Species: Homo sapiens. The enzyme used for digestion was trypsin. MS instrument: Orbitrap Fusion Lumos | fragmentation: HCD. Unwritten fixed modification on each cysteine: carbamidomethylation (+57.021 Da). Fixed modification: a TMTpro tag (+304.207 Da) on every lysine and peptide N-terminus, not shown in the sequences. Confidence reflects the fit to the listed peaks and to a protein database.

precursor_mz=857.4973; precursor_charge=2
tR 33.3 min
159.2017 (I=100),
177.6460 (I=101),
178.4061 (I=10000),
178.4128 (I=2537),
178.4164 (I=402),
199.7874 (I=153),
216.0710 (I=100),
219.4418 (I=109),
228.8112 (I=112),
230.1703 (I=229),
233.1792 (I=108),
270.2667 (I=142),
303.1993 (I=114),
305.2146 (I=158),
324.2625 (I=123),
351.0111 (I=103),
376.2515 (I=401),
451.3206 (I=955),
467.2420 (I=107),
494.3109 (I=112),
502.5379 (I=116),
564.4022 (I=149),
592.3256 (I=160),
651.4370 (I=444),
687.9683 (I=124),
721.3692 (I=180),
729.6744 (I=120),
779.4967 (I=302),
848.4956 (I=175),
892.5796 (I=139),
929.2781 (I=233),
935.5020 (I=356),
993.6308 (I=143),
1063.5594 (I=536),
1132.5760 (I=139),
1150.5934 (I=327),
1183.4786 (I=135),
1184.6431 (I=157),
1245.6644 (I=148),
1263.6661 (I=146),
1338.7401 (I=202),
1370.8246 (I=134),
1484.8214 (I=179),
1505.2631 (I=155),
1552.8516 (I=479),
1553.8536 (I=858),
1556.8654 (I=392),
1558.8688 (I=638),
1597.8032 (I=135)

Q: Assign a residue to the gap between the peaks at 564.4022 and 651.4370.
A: The observed gap, 87.0348, agrees with the residue mass of serine (S), 87.0320.

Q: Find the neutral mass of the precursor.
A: Mass (neutral) 1712.980 Da, computed as (m/z − 1.00728) × 2.

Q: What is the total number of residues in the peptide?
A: Peptide length = 10 residues.

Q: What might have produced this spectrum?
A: ASEETLQSLK
Posterior probability: 99%

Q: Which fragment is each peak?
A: 451.32 y1, 564.40 y2, 651.44 y3, 779.50 y4, 892.58 y5, 993.63 y6, 1338.74 y9, 376.25 b1, 592.33 b3, 721.37 b4, 935.50 b6, 1063.56 b7, 1150.59 b8, 1263.67 b9, 1132.58 b8-H2O, 1245.66 b9-H2O, 848.50 precursor-H2O^2, 305.21 whole tag

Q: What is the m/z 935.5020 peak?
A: You are looking at b6 at m/z 935.5020, which corresponds to the first 6 residues (ASEETL), charge 1+.

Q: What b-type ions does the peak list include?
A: b1, b3, b4, b6, b7, b8 and b9.